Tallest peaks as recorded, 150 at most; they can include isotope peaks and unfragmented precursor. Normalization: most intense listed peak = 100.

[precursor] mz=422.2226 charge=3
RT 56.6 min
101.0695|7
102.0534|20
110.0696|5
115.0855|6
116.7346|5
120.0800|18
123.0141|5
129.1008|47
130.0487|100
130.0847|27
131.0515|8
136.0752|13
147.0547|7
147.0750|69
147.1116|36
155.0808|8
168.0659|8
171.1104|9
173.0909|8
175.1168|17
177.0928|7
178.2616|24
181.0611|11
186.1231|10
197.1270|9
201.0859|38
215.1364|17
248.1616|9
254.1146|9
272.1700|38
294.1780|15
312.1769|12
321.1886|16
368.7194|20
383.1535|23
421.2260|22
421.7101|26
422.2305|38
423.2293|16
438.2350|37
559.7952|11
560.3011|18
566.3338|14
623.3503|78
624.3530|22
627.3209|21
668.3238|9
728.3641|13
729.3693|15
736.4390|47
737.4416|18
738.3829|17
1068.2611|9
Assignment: (+42.01)-ASAELQGKYQK [0.60] or (+42.01)-ASAEQLGKYQK [0.40]
Neutral mass: 1263.646 Da
Marked peaks, taking the likeliest candidate: 101.0695 is immonium Q | 102.0534 is immonium E | 129.1008 is y1-H2O | 130.0847 is y1-NH3 | 136.0752 is immonium Y | 147.1116 is y1 | 173.0909 is a2 | 201.0859 is b2 | 254.1146 is b3-H2O | 312.1769 is y5^2+ | 383.1535 is b4-H2O | 438.2350 is y3 | 566.3338 is y4 | 623.3503 is y5 | 624.3530 is y5 isotope

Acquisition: Experimental condition: organism: Saccharomyces cerevisiae. The digest was prepared with trypsin. Frag. method: HCD.